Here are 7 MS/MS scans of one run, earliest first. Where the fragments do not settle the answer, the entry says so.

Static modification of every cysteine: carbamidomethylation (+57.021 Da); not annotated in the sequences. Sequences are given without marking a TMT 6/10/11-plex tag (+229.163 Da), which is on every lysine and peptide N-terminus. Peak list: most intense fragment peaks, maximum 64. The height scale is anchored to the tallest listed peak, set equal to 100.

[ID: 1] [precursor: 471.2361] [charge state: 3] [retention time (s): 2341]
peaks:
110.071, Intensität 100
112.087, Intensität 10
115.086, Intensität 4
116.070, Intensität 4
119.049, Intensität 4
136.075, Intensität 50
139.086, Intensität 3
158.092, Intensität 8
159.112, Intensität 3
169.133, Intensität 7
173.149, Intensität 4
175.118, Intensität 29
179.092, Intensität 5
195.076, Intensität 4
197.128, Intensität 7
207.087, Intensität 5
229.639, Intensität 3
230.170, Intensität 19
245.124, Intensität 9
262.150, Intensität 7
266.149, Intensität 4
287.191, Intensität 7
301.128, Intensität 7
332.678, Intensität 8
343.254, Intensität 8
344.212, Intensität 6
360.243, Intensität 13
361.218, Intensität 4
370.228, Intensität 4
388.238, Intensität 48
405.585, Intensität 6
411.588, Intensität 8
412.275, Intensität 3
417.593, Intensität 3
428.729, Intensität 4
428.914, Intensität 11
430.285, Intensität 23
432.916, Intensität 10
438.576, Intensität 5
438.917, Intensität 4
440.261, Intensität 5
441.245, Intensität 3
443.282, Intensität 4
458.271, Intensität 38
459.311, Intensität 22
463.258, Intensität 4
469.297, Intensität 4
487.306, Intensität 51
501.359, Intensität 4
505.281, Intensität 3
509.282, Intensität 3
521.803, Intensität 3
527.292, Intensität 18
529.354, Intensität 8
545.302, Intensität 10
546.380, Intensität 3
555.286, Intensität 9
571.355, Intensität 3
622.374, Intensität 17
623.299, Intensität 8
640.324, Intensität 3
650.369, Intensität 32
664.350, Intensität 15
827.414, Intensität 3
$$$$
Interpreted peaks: y1 +R 175.118 | y2 +S 262.150 | y3 +V 361.218 | y4 +P 458.271 | y4^2+ 229.639 | b1 +G 287.191 | b2 +T 388.238 | b3 +V 487.306 | b4 +Y 650.369 | y1-NH3 158.092 | y2-NH3 245.124 | y4-H2O 440.261 | y4-NH3 441.245 | y5-H3PO4 527.292 | y6-H3PO4 664.350 | y6-H3PO4^2+ 332.678 | y7-H3PO4 827.414 | b2-H2O 370.228 | b3-H2O 469.297 | b6-H3PO4^2+ 428.729 | a2 360.243 | a3 459.311 | a4 622.374 | prec-H3PO4^3+ 438.576 | PV-CO internal 169.133 | PV internal 197.128 | YH internal 301.128 | imm(H) 110.071 | imm(R-NH3) 112.087 | imm(Y) 136.075 | tag ion 230.170
Match: GTVYHS(+79.97)PVSR, probability 99%
Modifications: phosphorylation on S6
Precursor error: +0.4 ppm
Bonds covered: 8 of 9
Protein match: Protein regulator of cytokinesis 1 (PRC1, O43663)

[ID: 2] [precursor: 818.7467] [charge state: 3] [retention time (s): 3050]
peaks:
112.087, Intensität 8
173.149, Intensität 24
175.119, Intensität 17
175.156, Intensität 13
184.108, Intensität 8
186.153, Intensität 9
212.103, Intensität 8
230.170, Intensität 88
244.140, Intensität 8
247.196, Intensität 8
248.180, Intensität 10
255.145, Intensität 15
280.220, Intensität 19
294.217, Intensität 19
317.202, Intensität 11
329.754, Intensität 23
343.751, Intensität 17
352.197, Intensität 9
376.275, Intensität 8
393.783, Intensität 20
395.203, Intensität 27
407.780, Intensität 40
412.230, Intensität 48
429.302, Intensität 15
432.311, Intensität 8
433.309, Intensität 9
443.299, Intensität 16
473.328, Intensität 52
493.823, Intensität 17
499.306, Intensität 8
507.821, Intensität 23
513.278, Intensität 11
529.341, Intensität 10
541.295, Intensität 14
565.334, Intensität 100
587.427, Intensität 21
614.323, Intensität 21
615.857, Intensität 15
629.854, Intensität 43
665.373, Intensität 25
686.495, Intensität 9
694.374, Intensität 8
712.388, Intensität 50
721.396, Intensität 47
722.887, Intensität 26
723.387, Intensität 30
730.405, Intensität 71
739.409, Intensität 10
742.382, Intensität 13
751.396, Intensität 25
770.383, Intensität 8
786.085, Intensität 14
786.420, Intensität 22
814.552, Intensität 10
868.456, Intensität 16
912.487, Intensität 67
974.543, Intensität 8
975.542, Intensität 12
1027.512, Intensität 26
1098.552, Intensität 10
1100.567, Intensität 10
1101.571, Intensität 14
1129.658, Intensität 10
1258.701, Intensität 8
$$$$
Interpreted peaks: y1 +R 175.119 | b1 +K 587.427 | b1^2+ 294.217 | b2 +V 686.495 | b2^2+ 343.751 | b3 +Q 814.552 | b3^2+ 407.780 | b4^2+ +A 443.299 | b5^2+ +E 507.821 | b6 +D 1129.658 | b6^2+ 565.334 | b7 +E 1258.701 | b7^2+ 629.854 | b8^2+ +A 665.373 | b9^2+ +N(+0.98) 722.887 | b10^2+ +G 751.396 | y2-H2O 244.140 | y4-H2O 412.230 | y5-H2O 513.278 | y6-H3PO4 614.323 | y7-H3PO4 742.382 | y9-H3PO4 912.487 | y10-H3PO4 1027.512 | y11-H3PO4 1098.552 | b5-NH3^2+ 499.306 | prec-H3PO4^3+ 786.085 | imm(R-NH3) 112.087 | tag ion 230.170 | b9^2+ M+1 723.387 | prec-H3PO4^3+ M+1 786.420
Match: KVQAEDEAN(+0.98)GLQT(+79.97)TPASR, probability 90%
Modifications: deamidation on N9 and phosphorylation on T13
Precursor error: -0.9 ppm
Bonds covered: 11 of 17
Protein match: CAP-Gly domain-containing linker protein 1 (CLIP1, P30622)

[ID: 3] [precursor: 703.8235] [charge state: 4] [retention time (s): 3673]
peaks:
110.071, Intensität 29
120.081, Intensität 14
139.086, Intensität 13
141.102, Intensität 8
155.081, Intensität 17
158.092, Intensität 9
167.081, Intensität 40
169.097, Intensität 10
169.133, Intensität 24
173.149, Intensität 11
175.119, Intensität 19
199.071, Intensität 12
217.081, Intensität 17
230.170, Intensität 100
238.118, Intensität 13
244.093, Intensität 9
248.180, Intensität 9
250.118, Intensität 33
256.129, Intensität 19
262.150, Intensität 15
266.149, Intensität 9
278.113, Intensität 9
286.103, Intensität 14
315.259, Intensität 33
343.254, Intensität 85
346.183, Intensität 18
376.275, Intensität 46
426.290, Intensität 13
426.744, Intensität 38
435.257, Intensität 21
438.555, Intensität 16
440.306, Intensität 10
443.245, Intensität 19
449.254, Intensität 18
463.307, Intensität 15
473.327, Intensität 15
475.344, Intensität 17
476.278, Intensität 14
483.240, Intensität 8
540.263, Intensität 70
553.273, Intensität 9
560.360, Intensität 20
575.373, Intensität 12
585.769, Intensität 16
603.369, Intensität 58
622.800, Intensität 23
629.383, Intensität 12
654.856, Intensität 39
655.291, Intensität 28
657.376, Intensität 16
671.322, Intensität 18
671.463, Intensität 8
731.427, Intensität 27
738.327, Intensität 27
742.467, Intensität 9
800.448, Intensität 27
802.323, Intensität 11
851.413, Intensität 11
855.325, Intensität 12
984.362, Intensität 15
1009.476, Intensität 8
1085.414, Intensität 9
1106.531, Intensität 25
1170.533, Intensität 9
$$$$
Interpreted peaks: y1 +R 175.119 | y4 +GGG 346.183 | y5 +H 483.240 | y6 +G 540.263 | y7 +N(+0.98) 655.291 | y8 +M(+15.99) 802.323 | y12 1170.533 | y12^2+ 585.769 | b1 +I 343.254 | b2 +P 440.306 | b3 +Y 603.369 | b4 +Q 731.427 | y1-NH3 158.092 | y8-CH4SO 738.327 | y9-CH4SO 851.413 | y11-CH4SO 1009.476 | y12-CH4SO 1106.531 | b5-H3PO4 800.448 | a1 315.259 | a3 575.373 | SAP-H2O internal 238.118 | SAP internal 256.129 | imm(H) 110.071 | tag ion 230.170
Match: IPYQS(+79.97)PVSSSESAPGTIM(+15.99)N(+0.98)GHGGGR, probability 90%
Modifications: phosphorylation on S5, oxidation on M18 and deamidation on N19
Precursor error: -3.2 ppm
Bonds covered: 11 of 24
Protein match: Ubiquitin-associated protein 2 (UBAP2, Q5T6F2)

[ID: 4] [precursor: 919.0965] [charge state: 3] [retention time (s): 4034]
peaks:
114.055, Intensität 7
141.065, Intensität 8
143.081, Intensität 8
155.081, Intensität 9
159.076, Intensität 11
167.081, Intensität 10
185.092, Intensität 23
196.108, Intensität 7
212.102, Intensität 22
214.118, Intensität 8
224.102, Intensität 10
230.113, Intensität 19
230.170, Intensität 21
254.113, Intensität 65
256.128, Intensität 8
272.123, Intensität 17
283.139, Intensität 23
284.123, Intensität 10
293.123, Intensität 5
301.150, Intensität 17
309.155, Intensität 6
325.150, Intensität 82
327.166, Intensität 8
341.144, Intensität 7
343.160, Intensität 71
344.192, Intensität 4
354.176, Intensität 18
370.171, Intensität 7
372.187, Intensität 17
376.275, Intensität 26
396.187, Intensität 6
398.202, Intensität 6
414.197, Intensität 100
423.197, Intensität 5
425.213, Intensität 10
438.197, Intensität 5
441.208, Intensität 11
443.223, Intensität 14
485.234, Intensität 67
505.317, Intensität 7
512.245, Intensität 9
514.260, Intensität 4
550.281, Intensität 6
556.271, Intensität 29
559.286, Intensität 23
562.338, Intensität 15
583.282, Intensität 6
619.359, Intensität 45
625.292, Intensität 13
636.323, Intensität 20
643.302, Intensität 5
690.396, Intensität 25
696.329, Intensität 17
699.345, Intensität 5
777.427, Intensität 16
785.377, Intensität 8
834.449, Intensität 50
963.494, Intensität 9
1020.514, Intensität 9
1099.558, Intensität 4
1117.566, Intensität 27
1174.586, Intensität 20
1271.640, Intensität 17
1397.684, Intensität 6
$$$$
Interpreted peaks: y1 +K 376.275 | y2 +E 505.317 | y3 +G 562.338 | y8 1099.558 | y8^2+ 550.281 | tag ion 230.170
Match: DIEPGDEVTCFYGEGFFGEK as its M+1 isotope, probability 50%

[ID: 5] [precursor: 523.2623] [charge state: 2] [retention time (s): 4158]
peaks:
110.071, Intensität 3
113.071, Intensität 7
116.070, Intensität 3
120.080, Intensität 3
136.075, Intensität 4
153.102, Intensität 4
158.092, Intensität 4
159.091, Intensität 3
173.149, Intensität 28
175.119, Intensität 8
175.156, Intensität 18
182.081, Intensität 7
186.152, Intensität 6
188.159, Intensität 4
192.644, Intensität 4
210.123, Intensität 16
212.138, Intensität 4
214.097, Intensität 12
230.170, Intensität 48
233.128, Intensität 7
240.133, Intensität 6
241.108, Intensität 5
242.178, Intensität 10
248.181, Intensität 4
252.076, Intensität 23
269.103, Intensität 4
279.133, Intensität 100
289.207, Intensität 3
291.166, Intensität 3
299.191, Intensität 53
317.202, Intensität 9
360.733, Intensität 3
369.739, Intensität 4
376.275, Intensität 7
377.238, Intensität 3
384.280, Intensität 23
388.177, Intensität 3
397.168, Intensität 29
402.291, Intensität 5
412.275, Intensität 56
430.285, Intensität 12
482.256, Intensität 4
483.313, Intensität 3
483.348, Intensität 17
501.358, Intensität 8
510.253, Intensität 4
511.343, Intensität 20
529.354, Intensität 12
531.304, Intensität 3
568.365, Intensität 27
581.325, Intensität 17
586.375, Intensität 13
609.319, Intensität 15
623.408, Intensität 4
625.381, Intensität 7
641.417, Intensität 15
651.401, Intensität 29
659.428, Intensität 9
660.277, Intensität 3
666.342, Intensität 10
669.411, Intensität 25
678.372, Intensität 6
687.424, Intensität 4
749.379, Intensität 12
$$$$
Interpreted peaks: y1 +Y 182.081 | y2 +P 279.133 | b1 +S(+79.97) 397.168 | b2 +L 510.253 | b3 +V 609.319 | b4 +G 666.342 | b2-H3PO4 412.275 | b3-H3PO4 511.343 | b4-H3PO4 568.365 | b5-H3PO4 669.411 | b5-H2O 749.379 | a2 482.256 | a3 581.325 | imm(Y) 136.075 | tag ion 230.170
Match: S(+79.97)LVGTPY, probability 99%
Modifications: phosphorylation on S1
Precursor error: +0.5 ppm
Bonds covered: 6 of 6
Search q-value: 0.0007

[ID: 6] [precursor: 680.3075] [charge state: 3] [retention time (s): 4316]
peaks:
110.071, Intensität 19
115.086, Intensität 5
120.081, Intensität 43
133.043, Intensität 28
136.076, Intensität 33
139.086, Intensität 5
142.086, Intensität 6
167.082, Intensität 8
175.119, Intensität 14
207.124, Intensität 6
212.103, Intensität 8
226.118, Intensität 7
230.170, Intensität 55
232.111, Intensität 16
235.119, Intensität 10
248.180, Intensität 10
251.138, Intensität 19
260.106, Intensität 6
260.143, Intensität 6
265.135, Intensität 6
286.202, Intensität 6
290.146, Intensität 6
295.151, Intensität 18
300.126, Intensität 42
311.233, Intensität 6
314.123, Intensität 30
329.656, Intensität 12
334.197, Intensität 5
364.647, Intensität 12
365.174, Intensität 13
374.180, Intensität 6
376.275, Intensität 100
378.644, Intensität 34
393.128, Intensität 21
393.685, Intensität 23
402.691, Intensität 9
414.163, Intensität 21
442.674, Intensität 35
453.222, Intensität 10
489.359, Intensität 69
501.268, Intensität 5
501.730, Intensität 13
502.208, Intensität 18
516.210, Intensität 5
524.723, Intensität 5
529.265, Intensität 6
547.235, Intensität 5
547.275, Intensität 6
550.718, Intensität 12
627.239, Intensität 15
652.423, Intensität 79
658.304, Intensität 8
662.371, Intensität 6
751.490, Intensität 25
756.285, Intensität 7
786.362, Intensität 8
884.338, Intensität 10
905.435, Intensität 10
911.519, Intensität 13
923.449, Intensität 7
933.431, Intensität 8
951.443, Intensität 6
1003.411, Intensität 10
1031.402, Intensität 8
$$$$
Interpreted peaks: none
Match: no peptide assigned

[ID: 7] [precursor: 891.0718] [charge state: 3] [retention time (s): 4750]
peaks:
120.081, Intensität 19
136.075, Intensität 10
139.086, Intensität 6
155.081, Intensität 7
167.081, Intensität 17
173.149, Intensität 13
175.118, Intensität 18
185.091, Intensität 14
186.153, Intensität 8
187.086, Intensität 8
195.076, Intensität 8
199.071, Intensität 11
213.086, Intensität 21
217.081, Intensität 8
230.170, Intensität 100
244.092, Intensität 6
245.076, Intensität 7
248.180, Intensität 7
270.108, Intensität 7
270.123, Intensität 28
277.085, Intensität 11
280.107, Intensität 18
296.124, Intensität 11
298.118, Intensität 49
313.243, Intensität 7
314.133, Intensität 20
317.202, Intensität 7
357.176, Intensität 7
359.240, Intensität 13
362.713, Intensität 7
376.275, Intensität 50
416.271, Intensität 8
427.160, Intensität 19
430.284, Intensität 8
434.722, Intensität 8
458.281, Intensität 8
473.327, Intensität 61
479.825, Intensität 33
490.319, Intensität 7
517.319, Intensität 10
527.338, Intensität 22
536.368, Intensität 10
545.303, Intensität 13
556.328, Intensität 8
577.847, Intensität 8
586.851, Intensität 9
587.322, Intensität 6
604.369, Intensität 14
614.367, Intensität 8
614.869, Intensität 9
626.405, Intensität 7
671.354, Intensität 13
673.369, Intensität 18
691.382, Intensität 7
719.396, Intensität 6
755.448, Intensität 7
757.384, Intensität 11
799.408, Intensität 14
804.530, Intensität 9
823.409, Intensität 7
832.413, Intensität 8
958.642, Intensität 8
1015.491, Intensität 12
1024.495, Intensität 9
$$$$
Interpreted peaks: y1 +K 376.275 | y2 +P 473.327 | y3 +M 604.369 | y4 +D 719.396 | b1 +S 317.202 | b2 +V 416.271 | b4-H2O 556.328 | b5-H2O 671.354 | b6-H2O 799.408 | b8-H2O 1015.491 | LQD internal 357.176 | imm(F) 120.081 | tag ion 230.170
Match: SVASN(+0.98)QSEM(+15.99)EFS(+79.97)SLQDMPK as its M+1 isotope, probability 60%

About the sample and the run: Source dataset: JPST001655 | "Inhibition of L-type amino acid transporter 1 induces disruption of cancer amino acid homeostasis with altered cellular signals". Sample organism: Homo sapiens. The sample: material: biliary tract cancer cells; strain: KKU-100; time: 15 min; extract: Fe(III)-IMAC phosphopeptide enrichment. Protease for the digest: trypsin. The measurements were made on Q Exactive.